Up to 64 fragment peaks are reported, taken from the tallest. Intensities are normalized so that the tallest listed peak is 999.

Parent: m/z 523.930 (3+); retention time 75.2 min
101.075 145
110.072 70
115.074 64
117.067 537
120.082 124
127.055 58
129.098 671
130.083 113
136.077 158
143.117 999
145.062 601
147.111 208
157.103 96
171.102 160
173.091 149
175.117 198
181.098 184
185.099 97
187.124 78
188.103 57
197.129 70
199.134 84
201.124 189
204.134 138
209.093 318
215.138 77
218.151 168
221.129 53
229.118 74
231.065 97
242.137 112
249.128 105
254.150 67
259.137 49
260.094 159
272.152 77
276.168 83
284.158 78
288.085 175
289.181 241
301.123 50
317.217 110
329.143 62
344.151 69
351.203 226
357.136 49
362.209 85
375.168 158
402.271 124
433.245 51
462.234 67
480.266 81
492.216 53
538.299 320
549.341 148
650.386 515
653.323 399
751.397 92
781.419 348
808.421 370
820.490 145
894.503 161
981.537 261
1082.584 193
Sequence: SGDDLTSLKDYVTR 99%
Molecular formula: C66H108N18O26 | Intensity explained: 31% | Backbone bonds with an ion: 9 of 13 | Protein match: Histidine kinase/HSP90-like ATPase domain-containing protein (KY290_027443, A0ABQ7UEZ6) | Residues: 446-459 | Protein's organism: Solanum tuberosum | Observed mass: 1568.768 Da | Order taken from the database: S1-G2, D3-L5, Y11-V12
Peak annotations:
117.07 a2
136.08 imm(Y)
145.06 b2
175.12 y1
259.14 y2-17
276.17 y2
288.09 int. GDD
538.30 y4
653.32 y5
781.42 y6
894.50 y7
981.54 y8
1082.58 y9
Apparently also in the isolation window: EPGITFLAAK (2+, m/z 523.80): y1 147.11, y2 218.15, y4 402.27, y5 549.34, y6 650.39, y8 820.49

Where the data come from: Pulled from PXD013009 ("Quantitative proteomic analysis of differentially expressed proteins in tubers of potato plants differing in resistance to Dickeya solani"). Species of origin: Solanum tuberosum. Lyophilized tuber tissue solubilized in ammonium bicarbonate/SDS, acetone precipitated, Lys-C and trypsin digested; nanoACQUITY BEH C18 nano-LC (5-35% acetonitrile, 180 min) coupled to Q Exactive, data-dependent MS/MS. The proteins were cleaved with trypsin. The experiment used Q Exactive as its mass spectrometer.